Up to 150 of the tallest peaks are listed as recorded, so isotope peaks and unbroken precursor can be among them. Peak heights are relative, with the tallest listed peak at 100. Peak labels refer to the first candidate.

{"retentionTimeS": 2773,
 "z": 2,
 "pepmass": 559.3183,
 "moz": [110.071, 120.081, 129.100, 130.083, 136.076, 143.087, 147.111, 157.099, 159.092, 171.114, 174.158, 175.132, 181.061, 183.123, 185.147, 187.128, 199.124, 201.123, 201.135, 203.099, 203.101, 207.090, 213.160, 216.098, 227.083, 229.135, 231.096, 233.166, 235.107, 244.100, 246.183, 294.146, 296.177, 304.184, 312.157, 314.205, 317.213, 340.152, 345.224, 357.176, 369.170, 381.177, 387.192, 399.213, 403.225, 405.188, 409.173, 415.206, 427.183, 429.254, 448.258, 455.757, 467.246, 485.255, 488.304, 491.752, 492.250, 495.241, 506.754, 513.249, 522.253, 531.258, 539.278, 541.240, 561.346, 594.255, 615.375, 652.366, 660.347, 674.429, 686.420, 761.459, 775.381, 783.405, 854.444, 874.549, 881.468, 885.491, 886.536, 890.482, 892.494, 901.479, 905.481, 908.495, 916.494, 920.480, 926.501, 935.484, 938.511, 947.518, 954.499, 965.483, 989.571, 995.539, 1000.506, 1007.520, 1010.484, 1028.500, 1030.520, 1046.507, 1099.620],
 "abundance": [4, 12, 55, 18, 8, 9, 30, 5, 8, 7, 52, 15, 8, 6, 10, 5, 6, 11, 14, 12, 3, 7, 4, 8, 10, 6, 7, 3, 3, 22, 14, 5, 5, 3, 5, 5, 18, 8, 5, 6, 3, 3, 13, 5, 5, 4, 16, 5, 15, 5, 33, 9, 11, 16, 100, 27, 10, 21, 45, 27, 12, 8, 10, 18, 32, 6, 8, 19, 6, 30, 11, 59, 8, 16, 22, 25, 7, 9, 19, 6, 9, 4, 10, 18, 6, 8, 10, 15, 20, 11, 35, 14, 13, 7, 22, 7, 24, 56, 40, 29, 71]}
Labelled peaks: 761.459 = y7 | 954.499 = b9-NH3 | 448.258 = y4 | 561.346 = y5 | 674.429 = y6 | 147.111 = y1 | 874.549 = y8 | 854.444 = b8-H2O | 652.366 = b6-H2O | 317.213 = y3 | 783.405 = b7-H2O | 427.183 = b4-NH3 | 246.183 = y2 | 989.571 = y9 | 539.278 = b5-H2O | 216.098 = a2 | 340.152 = b3-NH3 | 357.176 = b3 | 429.254 = y8-NH3^2+
Peptide candidates:
* QDLSLIMAVK (prob. 0.99)
Mods: none; Theoretical neutral mass: 1116.6213 Da; Precursor error: +0.7 ppm; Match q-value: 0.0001; Observed mass: 1116.622 Da; Residues the ladder does not order: none

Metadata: Proteins were subjected to digestion with trypsin.